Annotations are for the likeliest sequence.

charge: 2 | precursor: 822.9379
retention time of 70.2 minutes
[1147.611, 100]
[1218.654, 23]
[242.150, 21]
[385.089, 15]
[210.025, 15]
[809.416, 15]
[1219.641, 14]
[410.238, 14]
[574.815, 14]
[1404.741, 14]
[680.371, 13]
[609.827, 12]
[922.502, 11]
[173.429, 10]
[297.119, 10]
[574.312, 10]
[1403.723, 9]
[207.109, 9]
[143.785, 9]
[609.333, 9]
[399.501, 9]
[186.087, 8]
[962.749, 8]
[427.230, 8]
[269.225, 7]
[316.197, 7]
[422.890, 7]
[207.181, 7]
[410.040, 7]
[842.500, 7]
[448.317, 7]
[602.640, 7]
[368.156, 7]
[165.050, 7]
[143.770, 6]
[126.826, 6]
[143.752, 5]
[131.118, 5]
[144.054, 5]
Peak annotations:
186.087  int QG
242.150  b2
410.238  y4
427.230  b4
574.312  y13^2+
574.815  y13^2+ 13C
609.333  y7
609.827  y14^2+
680.371  y8
809.416  y9
922.502  y10
1147.611  y13
1218.654  y14
1403.723  b16
Sequences that fit: {"LQGQAPGALEAGAAPAGR(+10.01)": 0.99}
PTMs: a heavy SILAC label on R18; Formula: C63[13C]6H115N19[15N]4O23; Error: -0.4 ppm; Share of listed intensity explained: 56%; Backbone bonds with an ion: 9 of 17; Protein match: Zinc finger CCCH-type with G patch domain-containing protein (ZGPAT, Q8N5A5); Position in protein: 422-439; Protein's organism: Homo sapiens; Stretches of unproven order: L1-Q2, G3-Q4, P6-A8, G12-A14, P15-A16, G17-R18

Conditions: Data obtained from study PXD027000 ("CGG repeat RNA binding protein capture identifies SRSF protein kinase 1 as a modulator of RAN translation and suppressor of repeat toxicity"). The origin of the sample is Homo sapiens. Conditions of this sample: strain: HEK293T; material: cells; extract: FLAG pull-down of PP7-tagged RNA. Digestion: trypsin. These are HCD spectra acquired on Orbitrap Fusion.